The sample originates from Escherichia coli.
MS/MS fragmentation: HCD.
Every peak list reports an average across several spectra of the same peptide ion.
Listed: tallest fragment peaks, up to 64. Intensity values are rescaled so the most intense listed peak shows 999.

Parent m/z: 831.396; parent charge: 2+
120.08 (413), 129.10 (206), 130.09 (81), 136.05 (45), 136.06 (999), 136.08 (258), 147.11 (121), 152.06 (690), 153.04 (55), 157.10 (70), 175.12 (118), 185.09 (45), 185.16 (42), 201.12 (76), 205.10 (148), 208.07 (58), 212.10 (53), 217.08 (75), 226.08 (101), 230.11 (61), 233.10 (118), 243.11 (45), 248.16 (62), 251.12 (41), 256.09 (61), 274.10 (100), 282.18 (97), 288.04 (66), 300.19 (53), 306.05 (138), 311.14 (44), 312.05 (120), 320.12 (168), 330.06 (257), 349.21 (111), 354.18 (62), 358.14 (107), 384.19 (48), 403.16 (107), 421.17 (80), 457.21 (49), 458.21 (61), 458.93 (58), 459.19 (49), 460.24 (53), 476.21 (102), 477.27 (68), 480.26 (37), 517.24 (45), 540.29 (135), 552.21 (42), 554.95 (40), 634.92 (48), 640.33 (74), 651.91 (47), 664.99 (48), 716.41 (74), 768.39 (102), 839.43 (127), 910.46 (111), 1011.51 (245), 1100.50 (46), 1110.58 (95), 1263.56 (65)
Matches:
* FGDTMVTAAGAYQTTK (prob. 0.99)
Modified residues: none | Chemical formula: C72H112N18O25S | Backbone bonds with an ion: 13 of 15 | Order not shown by the fragments: F1-G2, G10-A11
Assignments: 120.08 (Imm-F); 129.10 (y1-H2O); 130.09 (y1-NH3); 136.08 (Imm-Y); 147.11 (y1); 205.10 (b2); 248.16 (y2); 256.09 (int(GDT-H2O)); 274.10 (int(GDT)); 320.12 (b3); 349.21 (y3); 403.16 (b4-H2O); 421.17 (b4); 460.24 (y4-NH3); 477.27 (y4); 552.21 (b5); 640.33 (y5); 768.39 (y7); 839.43 (y8); 910.46 (y9); 1011.51 (y10); 1110.58 (y11)